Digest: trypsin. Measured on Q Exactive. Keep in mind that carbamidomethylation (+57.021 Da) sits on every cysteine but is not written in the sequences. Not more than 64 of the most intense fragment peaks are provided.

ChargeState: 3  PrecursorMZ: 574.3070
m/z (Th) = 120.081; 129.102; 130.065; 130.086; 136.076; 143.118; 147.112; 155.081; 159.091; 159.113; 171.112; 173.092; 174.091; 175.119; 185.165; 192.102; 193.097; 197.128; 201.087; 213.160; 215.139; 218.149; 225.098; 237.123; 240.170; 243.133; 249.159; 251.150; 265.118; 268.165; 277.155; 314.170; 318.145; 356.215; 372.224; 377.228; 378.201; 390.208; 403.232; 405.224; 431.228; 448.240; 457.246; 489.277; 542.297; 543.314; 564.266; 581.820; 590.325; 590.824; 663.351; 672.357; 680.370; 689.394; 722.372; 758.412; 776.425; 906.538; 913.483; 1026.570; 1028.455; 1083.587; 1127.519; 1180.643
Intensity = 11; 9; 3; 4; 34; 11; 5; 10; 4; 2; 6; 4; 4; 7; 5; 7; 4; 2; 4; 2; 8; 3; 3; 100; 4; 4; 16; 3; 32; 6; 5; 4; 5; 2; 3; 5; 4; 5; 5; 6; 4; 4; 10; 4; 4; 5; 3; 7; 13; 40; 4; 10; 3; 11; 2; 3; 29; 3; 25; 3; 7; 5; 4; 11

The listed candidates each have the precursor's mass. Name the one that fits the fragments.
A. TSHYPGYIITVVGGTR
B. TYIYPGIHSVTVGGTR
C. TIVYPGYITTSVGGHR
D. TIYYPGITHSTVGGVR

TYIYPGIHSVTVGGTR (B). Matched ions (b and y): 4 for A, 16 for B, 2 for C and 11 for D.

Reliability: very strong, 99%
Fragment ions: 175.119 (y1), 390.208 (y4), 489.277 (y5), 590.325 (y6), 689.394 (y7), 776.425 (y8), 913.483 (y9), 457.246 (y9^2), 1026.570 (y10), 1083.587 (y11), 542.297 (y11^2), 1180.643 (y12), 590.824 (y12^2), 672.357 (y13^2), 265.118 (b2), 378.201 (b3), 758.412 (y8-18), 448.240 (y9-18^2), 581.820 (y12-18^2), 663.351 (y13-18^2), 237.123 (a2), 143.118 (internal GI-28), 155.081 (internal PG), 171.112 (internal GI), 225.098 (internal HS), 249.159 (internal YI-28), 251.150 (internal IH), 268.165 (internal PGI), 277.155 (internal YI), 318.145 (internal YPG), 405.224 (internal PGIH), 431.228 (internal IYPG), 136.076 (immonium Y)